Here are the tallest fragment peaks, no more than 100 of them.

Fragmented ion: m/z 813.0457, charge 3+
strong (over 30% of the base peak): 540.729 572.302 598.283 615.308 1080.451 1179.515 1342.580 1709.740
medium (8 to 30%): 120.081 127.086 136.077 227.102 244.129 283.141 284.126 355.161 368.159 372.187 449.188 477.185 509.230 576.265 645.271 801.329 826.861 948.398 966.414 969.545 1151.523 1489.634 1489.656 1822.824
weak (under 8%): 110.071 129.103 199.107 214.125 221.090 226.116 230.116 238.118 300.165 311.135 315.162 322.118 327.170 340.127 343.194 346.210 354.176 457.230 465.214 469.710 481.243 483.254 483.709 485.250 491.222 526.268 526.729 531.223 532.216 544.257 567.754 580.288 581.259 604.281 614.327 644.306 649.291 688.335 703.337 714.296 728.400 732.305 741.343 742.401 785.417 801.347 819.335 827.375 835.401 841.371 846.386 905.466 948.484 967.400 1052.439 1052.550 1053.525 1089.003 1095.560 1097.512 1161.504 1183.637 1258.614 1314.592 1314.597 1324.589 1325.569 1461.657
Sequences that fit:
#1 WC(+57.02)PEAGSWSPTPAAPGGLDDIPR	0.50
#2 something unlisted	0.50
Measured neutral mass: 2436.115 Da
Marked peaks: y4-NH3 = 483.254, y5-NH3 = 598.283, y5 = 615.308, y6 = 728.400, y7 = 785.417, b17 = 1709.740, b18 = 1822.824

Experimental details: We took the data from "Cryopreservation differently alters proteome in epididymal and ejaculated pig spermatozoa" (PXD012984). The material is from Sus scrofa domesticus. Recorded for this sample: material: spermatozoa. Protease for the digest: trypsin. Data were collected on TripleTOF 5600.